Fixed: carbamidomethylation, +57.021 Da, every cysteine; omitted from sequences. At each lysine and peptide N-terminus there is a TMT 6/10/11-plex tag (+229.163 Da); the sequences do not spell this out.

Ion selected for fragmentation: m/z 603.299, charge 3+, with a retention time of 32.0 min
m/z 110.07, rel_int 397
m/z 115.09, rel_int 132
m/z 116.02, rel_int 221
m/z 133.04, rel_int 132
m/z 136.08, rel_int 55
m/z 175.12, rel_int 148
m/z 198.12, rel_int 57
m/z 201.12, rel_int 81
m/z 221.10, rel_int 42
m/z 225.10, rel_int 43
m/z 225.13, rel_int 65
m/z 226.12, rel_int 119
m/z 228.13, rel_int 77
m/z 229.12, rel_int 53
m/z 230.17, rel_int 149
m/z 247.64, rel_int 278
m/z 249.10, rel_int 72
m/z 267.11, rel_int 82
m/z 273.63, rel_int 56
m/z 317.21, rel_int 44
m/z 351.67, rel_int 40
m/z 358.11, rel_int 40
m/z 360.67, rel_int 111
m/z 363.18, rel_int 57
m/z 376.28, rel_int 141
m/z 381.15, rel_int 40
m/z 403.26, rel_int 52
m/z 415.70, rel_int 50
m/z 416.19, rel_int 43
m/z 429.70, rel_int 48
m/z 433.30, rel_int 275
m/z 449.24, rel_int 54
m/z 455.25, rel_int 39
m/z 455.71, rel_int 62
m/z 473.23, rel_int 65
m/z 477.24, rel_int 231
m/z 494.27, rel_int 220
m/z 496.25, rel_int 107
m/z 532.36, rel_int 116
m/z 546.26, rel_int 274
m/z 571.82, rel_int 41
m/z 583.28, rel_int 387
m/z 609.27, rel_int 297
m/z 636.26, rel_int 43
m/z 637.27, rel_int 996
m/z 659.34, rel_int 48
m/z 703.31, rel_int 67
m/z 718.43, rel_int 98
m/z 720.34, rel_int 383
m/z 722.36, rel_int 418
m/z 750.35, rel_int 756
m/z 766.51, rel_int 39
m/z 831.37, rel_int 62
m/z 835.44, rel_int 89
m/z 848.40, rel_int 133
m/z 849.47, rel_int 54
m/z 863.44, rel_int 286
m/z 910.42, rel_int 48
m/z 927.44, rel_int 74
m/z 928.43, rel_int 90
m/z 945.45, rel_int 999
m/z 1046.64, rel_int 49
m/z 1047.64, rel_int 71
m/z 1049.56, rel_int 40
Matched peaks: 945.45 -> y8, 637.27 -> b3, 750.35 -> b4, 722.36 -> a4, 110.07 -> imm(H), 583.28 -> y5, 720.34 -> y6, 609.27 -> a3, 863.44 -> b5, 230.17 -> tag ion, 175.12 -> y1, 848.40 -> y7, 133.04 -> imm(C(cam)), 226.12 -> internal PQ, 360.67 -> y6 2+, 496.25 -> y4, 928.43 -> y8-NH3, 835.44 -> a5, 927.44 -> y8-H2O, 703.31 -> y6-NH3, 473.23 -> y8 2+, 831.37 -> y7-NH3, 198.12 -> internal PQ-CO, 363.18 -> internal PQH, 136.08 -> imm(Y), 415.70 -> y7-H2O 2+, 225.10 -> internal HS, 416.19 -> y7-NH3 2+, 351.67 -> y6-H2O 2+
Candidate peptides:
* SCCLIPQHSGTYR (confidence 99%)
Modified residues: only the fixed ones
Formula: C73[13C]4H123N22[15N]O23S2
Theoretical neutral mass: 1806.8708 Da
Intensity explained: 67%
Backbone bonds with an ion: 8 of 12
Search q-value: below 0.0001
Order taken from the database: S1-C3, G10-Y12

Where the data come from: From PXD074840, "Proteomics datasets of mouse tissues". The sample under study is from Mus musculus. Tissue-resolved proteome and N-glycoproteome atlas of adult male and female C57BL/6N mice across many tissues. Each tissue was analysed as a TMT 11-plex set of five males and five females plus a pooled reference. Sample details: strain: C57BL/6N; sex: male and female mixed in TMT set. The sample was digested using trypsin. MS2 spectra: HCD, acquired on Orbitrap Exploris 240.